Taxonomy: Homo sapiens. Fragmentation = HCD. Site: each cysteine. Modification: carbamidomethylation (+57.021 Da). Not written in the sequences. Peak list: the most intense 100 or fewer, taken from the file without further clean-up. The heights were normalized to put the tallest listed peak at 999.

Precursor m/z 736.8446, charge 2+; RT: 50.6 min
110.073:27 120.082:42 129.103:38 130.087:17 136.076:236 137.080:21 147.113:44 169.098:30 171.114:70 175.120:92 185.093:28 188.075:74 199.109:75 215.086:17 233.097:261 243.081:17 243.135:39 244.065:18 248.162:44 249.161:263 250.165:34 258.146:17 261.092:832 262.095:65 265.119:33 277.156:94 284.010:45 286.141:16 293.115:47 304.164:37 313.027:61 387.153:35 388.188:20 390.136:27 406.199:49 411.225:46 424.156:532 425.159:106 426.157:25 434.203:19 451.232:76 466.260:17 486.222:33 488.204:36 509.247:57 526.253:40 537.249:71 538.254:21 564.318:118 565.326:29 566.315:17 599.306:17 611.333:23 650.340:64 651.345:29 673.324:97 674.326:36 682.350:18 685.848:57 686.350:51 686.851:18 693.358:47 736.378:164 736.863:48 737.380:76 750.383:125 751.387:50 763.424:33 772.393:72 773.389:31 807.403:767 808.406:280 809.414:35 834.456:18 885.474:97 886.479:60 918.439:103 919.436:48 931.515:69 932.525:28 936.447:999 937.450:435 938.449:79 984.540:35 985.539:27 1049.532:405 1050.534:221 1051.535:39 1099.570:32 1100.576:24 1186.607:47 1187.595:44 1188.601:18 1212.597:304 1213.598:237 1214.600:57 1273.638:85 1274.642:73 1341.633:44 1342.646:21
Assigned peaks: y8 (936.447), b2 (261.092), y7 (807.403), b3 (424.156), y8 isotope (937.450), y9 (1049.532), y10 (1212.597), y7 isotope (808.406), internal-YI-CO (249.161), a2 (233.097), y10 isotope (1213.598), imm. Y (136.076), y9 isotope (1050.534), y6 (750.383), y4 (564.318), b3 isotope (425.159), y8-H2O (918.439), internal-YI (277.156), y1 (175.120), y8 2nd isotope (938.449), y3 (451.232), b2 isotope (262.095), y10 2nd isotope (1214.600), y6 isotope (751.387), internal-EYI (406.199), y8-H2O isotope (919.436), internal-EY (293.115), y5 (693.358), y11 (1341.633), imm. F (120.082), y9 2nd isotope (1051.535), internal-IE (243.135), y2 (304.164), y7 2nd isotope (809.414), internal-YI-CO isotope (250.165), internal-EY-CO (265.119), y4 isotope (565.326), y11 isotope (1342.646), imm. Y isotope (137.080), internal-EYI-H2O (388.188), y3-NH3 (434.203), b2-H2O (243.081)
Candidates:
1. MEYIEGGELFER (prob. 0.99)
Modifications: none | Calculated monoisotopic mass: 1471.6653 Da | Precursor mass error: +6.3 ppm | Intensity explained: 74% | Cleavages seen: 11 of 11 | From protein: Myosin light chain kinase 2, skeletal/cardiac muscle (MYLK2, Q9H1R3) | Location: 359-370 | Observed mass: 1471.675 Da | Stretches of unproven order: none